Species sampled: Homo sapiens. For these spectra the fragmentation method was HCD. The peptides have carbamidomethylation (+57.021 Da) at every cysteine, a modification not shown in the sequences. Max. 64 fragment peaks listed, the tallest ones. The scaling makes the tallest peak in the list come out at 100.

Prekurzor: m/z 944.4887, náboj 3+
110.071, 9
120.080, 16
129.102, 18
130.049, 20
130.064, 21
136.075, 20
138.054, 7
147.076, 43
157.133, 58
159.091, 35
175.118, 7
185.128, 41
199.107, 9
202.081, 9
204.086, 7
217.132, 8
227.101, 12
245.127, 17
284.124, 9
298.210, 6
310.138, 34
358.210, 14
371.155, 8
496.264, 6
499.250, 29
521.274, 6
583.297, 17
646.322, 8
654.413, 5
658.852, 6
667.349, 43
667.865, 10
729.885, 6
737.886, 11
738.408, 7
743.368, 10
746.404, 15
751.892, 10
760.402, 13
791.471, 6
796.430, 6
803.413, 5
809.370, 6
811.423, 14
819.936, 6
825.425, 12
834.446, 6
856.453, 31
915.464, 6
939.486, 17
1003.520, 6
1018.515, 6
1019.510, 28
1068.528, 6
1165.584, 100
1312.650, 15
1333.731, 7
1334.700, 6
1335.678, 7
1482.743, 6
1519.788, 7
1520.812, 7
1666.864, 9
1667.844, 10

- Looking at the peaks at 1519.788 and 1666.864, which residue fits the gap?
  Gap of 147.076 observed, consistent with residue mass 147.068 for phenylalanine (F).

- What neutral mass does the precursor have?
  Computed: 2830.444 Da. Method: (m/z − 1.00728) × 3.

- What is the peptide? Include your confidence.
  {"AILDKLHNLNSNWFPEGSKPFIYQ": 0.99}

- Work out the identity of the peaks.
    1165.584 y10
  157.133 a2
  667.349 y5
  147.076 y1
  185.128 b2
  159.091 immonium W
  310.138 y2
  499.250 int(PEGSK)
  136.075 immonium Y
  130.049 y1-NH3
  245.127 int(FP)
  939.486 y8
  583.297 y10++
  120.080 immonium F
  1312.650 y11
  358.210 int(PFI)
  760.402 b13++
  825.425 b14-NH3++
  227.101 int(PE)
  751.892 b13-NH3++
  110.071 immonium H
  1666.864 b14
  199.107 int(PE-CO)
  284.124 int(PEG)
  202.081 int(NS)
  217.132 int(FP-CO)
  371.155 int(PEGS)
  1333.731 b12
  1519.788 b13
  298.210 b3
  521.274 int(PFIY)
  1068.528 y9
  658.852 b12-NH3++
  791.471 b7
  654.413 b6